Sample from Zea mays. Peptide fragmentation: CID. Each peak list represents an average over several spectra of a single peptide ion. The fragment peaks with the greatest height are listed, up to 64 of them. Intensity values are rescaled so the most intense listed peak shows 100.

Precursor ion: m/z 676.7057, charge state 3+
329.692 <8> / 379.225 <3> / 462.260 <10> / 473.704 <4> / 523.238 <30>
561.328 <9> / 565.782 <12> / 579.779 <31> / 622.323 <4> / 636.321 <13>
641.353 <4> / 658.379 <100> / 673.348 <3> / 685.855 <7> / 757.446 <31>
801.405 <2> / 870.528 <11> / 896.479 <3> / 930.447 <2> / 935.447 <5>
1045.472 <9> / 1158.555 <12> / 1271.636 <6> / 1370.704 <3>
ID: VHLWHGAEDLIVPVSLSR
Chance of being right: 0.99
Alternatives: none in contention
PTMs: none; Elemental formula: C93H146N26O25; Monoisotopic mass: 2027.0952 Da; Share of listed intensity explained: 92%; Bonds covered: 10 of 17
Ion assignments: y4 (462.260), y5 (561.328), y6 (658.379), y6++ (329.692), y7 (757.446), y7++ (379.225), y8 (870.528), y16++ (896.479), b5 (673.348), b7 (801.405), b8 (930.447), b9 (1045.472), b9++ (523.238), b10 (1158.555), b10++ (579.779), b11 (1271.636), b11++ (636.321), b12 (1370.704), b12++ (685.855), y6-NH3 (641.353)